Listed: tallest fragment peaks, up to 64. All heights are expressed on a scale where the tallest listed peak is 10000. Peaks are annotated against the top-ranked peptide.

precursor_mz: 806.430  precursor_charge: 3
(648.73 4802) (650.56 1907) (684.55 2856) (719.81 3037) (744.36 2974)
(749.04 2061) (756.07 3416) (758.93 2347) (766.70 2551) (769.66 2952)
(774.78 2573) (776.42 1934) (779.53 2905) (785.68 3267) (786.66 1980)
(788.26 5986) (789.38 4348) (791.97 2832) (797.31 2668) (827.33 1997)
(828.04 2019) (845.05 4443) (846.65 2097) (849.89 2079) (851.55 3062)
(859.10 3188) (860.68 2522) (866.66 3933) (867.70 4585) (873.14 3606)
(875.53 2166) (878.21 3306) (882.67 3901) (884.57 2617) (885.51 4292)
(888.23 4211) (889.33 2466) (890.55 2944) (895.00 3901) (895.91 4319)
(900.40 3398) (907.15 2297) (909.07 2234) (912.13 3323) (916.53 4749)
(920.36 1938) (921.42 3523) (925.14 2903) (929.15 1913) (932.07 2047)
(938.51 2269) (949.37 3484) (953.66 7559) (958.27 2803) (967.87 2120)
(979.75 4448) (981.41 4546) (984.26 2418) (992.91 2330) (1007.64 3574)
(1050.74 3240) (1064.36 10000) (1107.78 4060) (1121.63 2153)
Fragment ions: [(650.56, "y6"), (779.53, "y7"), (866.66, "y8"), (979.75, "y9"), (1050.74, "y10"), (1121.63, "y11"), (684.55, "b13++"), (958.27, "b18++"), (1007.64, "b19++"), (1064.36, "b20++"), (1107.78, "b21++"), (884.57, "b17++ or a8")]
Best match: INVNTELQQANAAAISEFVLSGK (0.90)
Monoisotopic mass: 2416.2598 Da
Explained intensity: 21%
Bond coverage: 10 of 22
Observed mass: 2416.268 Da

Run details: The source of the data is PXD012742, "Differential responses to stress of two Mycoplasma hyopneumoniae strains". Species listed for the study: Mesomycoplasma hyopneumoniae J and Mesomycoplasma hyopneumoniae 7448. Experimental condition: strain: 7448; treatment: control (no stress). Digest: trypsin. Run on LTQ Orbitrap Elite, fragmented with CID. Expect fragment mass errors of up to 0.5 m/z.